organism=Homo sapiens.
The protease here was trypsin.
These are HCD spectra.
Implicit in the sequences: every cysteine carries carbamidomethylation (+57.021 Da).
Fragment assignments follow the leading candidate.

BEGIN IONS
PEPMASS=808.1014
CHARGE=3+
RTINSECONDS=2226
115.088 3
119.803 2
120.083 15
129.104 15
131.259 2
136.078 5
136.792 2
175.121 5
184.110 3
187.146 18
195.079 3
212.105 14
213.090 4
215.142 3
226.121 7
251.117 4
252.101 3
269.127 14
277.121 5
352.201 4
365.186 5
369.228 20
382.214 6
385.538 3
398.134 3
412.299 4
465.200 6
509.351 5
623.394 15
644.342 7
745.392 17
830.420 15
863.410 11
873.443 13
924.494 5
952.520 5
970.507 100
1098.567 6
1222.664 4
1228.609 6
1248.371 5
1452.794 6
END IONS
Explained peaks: y1 = 175.121, y3 = 369.228, y6 = 644.342, y7 = 745.392, y8 = 873.443, y9 = 970.507, y10 = 1098.567, b2 = 212.105, b3 = 269.127, b4 = 382.214, b6 = 623.394, b13 = 1452.794, y3-NH3 = 352.201, b2-NH3 = 195.079, b3-H2O = 251.117, b3-NH3 = 252.101, b4-NH3 = 365.186, b17-H2O 2+ = 924.494, a2 = 184.110, internal QP = 226.121, internal FE = 277.121, internal GLKI = 412.299, internal PGLKI = 509.351, Imm-F = 120.083
Peptide: NPGLKIPKEAFEQPQTSSTPPR (confident, 99%)
Mods: none
Theoretical neutral mass: 2421.2652 Da
Precursor mass error: +7.1 ppm
Bonds covered: 11 of 21
Source protein: Dual specificity mitogen-activated protein kinase kinase 6 (MAP2K6, P52564)
Protein positions: 10-31